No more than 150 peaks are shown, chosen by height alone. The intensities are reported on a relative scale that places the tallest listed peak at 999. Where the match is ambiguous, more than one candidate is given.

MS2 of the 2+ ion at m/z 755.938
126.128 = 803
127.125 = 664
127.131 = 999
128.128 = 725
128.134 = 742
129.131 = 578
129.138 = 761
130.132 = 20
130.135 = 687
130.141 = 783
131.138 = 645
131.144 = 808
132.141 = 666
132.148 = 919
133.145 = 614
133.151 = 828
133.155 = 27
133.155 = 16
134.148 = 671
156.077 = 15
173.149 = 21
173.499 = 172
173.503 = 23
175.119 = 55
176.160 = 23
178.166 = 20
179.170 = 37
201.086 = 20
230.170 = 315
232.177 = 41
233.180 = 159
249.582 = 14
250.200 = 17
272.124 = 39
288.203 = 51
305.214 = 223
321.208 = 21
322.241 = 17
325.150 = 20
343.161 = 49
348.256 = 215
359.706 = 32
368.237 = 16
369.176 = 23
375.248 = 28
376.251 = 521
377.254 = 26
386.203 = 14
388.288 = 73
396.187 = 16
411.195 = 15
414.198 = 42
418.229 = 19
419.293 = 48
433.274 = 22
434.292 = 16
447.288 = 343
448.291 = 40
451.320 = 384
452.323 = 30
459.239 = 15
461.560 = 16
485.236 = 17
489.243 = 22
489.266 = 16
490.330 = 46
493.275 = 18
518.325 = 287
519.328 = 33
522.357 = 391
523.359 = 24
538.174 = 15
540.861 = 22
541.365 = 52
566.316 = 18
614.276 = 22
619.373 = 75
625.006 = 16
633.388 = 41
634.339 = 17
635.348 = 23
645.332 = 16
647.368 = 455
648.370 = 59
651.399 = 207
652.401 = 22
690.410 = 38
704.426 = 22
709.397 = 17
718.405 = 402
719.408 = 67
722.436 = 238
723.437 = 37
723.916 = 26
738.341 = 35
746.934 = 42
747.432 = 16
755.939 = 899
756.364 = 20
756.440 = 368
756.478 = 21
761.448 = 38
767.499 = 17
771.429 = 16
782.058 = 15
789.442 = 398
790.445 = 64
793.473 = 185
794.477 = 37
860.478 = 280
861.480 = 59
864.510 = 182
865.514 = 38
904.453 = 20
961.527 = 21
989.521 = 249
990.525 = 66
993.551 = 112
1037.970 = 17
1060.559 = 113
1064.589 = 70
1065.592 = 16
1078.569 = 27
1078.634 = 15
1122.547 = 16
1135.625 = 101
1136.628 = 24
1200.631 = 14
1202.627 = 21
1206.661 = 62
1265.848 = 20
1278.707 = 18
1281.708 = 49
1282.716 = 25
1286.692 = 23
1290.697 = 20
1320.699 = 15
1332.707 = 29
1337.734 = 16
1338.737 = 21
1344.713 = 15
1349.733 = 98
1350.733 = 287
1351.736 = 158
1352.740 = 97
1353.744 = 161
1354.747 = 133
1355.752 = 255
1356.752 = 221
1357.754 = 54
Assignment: [TMTpro]-AAAEAAAEAK[TMTpro] (confidence 0.99)
Mods: a TMTpro tag on the N-terminus and a TMTpro tag on K10 | Calculated mass: 1509.8648 Da | Explained intensity: 84% | Order taken from the database: none
Fragment matches: tag reporter = 127.131 | tag reporter = 132.148 | parent++ = 755.939 | tag reporter = 133.151 | tag reporter = 131.144 | tag reporter = 126.128 | tag reporter = 130.141 | tag reporter = 129.138 | tag reporter = 128.134 | tag reporter = 128.128 | tag reporter = 130.135 | tag reporter = 134.148 | tag reporter = 132.141 | tag reporter = 127.125 | tag reporter = 131.138 | tag reporter = 133.145 | tag reporter = 129.131 | b1 = 376.251 | b4 = 647.368 | b5 = 718.405 | b6 = 789.442 | y2 = 522.357 | y1 = 451.320 | parent++ iso1 = 756.440 | b2 = 447.288 | b3 = 518.325 | b7 = 860.478 | b8 = 989.521 | y4 = 722.436 | cleaved tag = 305.214 | a1 = 348.256 | y3 = 651.399 | y5 = 793.473 | y6 = 864.510 | b9 = 1060.559 | y7 = 993.551 | y9 = 1135.625 | a4 = 619.373 | y8 = 1064.589 | b5 iso1 = 719.408 | b8 iso1 = 990.525 | b6 iso1 = 790.445 | b4 iso1 = 648.370 | b7 iso1 = 861.480 | int. AAEA = 343.161 | a2 = 419.293 | a3 = 490.330 | parent-H2O++ = 746.934 | y3-H2O = 633.388 | b2 iso1 = 448.291 | int. AAE = 272.124 | a6 = 761.448 | y6 iso1 = 865.514 | a5 = 690.410 | y5 iso1 = 794.477 | y4 iso1 = 723.437 | b3 iso1 = 519.328 | y1 iso1 = 452.323 | tag reporter = 133.155 | b1 iso1 = 377.254 | y2 iso1 = 523.359 | y9 iso1 = 1136.628 | y3 iso1 = 652.401 | y4-H2O = 704.426 | a8 = 961.527 | int. AE = 201.086 | tag reporter = 130.132 | parent-H2O++ iso1 = 747.432 | y1-NH3 = 434.292 | tag reporter = 133.155 | b6-H2O = 771.429 | y8 iso1 = 1065.592

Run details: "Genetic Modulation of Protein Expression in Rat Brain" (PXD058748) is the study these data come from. Biological source: Rattus norvegicus. Experimental condition: material: whole brain. The digestion used trypsin. Tandem mass spectra were obtained on Orbitrap Fusion by means of HCD fragmentation.